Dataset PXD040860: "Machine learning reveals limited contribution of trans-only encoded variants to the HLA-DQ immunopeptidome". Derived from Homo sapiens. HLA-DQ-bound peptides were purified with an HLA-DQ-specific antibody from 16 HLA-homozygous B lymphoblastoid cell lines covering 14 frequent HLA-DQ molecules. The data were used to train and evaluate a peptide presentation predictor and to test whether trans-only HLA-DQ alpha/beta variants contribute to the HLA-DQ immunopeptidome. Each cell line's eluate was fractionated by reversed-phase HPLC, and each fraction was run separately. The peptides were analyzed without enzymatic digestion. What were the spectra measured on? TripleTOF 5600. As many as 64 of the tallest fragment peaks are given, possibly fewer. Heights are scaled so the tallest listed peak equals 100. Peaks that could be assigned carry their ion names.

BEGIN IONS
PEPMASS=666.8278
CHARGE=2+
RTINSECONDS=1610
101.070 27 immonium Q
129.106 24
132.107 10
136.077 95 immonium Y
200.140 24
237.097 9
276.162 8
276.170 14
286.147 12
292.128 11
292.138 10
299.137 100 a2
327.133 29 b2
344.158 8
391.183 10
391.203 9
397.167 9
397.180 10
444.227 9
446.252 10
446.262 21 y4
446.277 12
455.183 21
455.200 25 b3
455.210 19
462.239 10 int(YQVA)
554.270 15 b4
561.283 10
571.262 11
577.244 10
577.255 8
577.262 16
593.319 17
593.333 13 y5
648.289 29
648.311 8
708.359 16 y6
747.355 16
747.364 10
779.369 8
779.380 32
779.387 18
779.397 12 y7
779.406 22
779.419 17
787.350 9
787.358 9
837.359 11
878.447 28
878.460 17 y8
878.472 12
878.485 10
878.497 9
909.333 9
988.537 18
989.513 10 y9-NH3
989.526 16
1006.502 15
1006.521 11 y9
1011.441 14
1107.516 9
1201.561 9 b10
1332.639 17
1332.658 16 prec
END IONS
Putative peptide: YYQVADFKDAL (0.99)
Mods: none
Calculated mass: 1331.6398 Da
Mass error: +1.0 ppm
Matched intensity: 39%
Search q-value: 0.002
Protein match: Ribonuclease T2 (RNASET2, O00584)
Protein positions: 162-172
Protein's organism: Homo sapiens
Precursor neutral mass: 1331.641 Da
Order not fixed by the main ion series: K8-A10